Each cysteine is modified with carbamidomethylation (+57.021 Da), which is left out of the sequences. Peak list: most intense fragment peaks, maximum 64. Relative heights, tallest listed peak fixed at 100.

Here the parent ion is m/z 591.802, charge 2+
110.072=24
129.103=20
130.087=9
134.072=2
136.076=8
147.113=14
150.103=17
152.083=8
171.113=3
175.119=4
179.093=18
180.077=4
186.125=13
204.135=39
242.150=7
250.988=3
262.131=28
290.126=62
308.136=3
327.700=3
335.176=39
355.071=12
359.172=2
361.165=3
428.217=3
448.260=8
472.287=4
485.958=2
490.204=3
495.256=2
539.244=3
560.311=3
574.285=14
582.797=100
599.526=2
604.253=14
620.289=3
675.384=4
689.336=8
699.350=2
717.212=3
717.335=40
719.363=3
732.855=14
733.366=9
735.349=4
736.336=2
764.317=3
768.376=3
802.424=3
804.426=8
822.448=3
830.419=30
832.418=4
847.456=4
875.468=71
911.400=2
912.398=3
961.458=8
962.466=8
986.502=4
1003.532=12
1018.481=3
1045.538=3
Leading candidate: (ac)-HQAENLLMGK
Match probability: 99%
Mods: acetylation on the N-terminus | Molecular formula: C50H83N15O16S | Calculated mass: 1181.5863 Da | Matched intensity: 73% | Bonds covered: 8 of 9 | Protein match: GRB2-related adapter protein 2 (GRAP2, O75791) | Location: 66-75 | Measured neutral mass: 1181.589 Da
Explained peaks:
- imm(H), 110.072
- y1-H2O, 129.103
- y1-NH3, 130.087
- y1, 147.113
- a1, 152.083
- b1, 180.077
- y2-H2O, 186.125
- y2, 204.135
- b2-H2O, 290.126
- b2, 308.136
- y3, 335.176
- b6-H2O 2+, 359.172
- b3-H2O, 361.165
- internal AENL, 428.217
- y4, 448.260
- b4-H2O, 490.204
- precursor-H2O 2+, 582.797
- b5-H2O, 604.253
- y6, 675.384
- b6-H2O, 717.335
- b6, 735.349
- y7, 804.426
- b7-H2O, 830.419
- y8, 875.468
- b8-H2O, 961.458
- b8-H2O isotope, 962.466
- y9-NH3, 986.502
- y9, 1003.532
- b9-H2O, 1018.481

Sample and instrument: This one is from Homo sapiens. The digest was prepared with trypsin. Fragmented using HCD.